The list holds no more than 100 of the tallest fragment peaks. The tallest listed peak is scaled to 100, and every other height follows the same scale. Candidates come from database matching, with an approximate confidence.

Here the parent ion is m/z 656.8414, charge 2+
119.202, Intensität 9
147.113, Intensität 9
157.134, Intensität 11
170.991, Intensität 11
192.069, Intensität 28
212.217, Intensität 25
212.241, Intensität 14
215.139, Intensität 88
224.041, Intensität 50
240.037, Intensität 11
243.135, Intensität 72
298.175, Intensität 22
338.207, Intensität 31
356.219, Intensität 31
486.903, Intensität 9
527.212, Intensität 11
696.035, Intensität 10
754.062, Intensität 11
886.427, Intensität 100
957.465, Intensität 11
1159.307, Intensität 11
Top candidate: ELLAPGNEENVK 90%
Mods: none; Mass error: +0.9 ppm; Cleavages seen: 4 of 11; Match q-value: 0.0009; Protein match: Sulfite reductase [NADPH] flavoprotein alpha-component (cysJ, O32214); Location: 346-357; Organism: Bacillus subtilis; Observed mass: 1311.668 Da; Stretches of unproven order: E1-L2, P5-V11
Peak assignments: y1+ 147.113, a2+ 215.139, b2+ 243.135, b3-H2O+ 338.207, b3+ 356.219, int(PGNEE) 527.212, y8+ 886.427, y9+ 957.465

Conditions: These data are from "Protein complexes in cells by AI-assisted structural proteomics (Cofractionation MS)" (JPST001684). Biological source: Bacillus subtilis subsp. subtilis str. 168. Recorded for this sample: strain: 168. Cleavage enzyme: trypsin. Spectra from Q Exactive.